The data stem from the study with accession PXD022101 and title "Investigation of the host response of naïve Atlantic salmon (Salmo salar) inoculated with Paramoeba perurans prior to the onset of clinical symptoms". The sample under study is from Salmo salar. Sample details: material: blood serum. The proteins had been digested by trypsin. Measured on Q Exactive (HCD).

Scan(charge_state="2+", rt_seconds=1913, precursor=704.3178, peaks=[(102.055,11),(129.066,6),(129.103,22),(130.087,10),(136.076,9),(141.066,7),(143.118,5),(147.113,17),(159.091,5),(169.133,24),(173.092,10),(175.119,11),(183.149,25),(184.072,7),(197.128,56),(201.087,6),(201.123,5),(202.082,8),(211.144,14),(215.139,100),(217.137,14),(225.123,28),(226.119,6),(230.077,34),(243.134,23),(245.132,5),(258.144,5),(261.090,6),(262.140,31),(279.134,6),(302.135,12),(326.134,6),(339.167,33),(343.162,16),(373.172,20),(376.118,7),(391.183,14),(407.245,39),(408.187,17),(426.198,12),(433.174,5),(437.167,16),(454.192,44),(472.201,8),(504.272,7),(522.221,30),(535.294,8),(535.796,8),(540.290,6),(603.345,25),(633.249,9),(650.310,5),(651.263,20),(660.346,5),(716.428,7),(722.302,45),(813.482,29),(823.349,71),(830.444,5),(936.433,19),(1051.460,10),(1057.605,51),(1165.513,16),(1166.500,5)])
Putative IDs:
1) ELNDLTAEMEDK, almost certain
Cleavages seen: 10 of 11
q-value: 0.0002
Ions assigned:
a1 102.055
y1-H2O 129.103
y1-NH3 130.087
y1 147.113
int(TA) 173.092
int(AE) 201.087
int(ND-CO) 202.082
a2 215.139
b2-H2O 225.123
int(ND) 230.077
b2 243.134
int(EM) 261.090
y2 262.140
int(TAE) 302.135
b3-H2O 339.167
int(LND) 343.162
y3-H2O 373.172
int(MED) 376.118
y3 391.183
int(TAEM) 433.174
b4-H2O 454.192
b4 472.201
y4 522.221
y5-H2O 633.249
y5 651.263
y6 722.302
y7 823.349
y8 936.433
y9 1051.460
y10 1165.513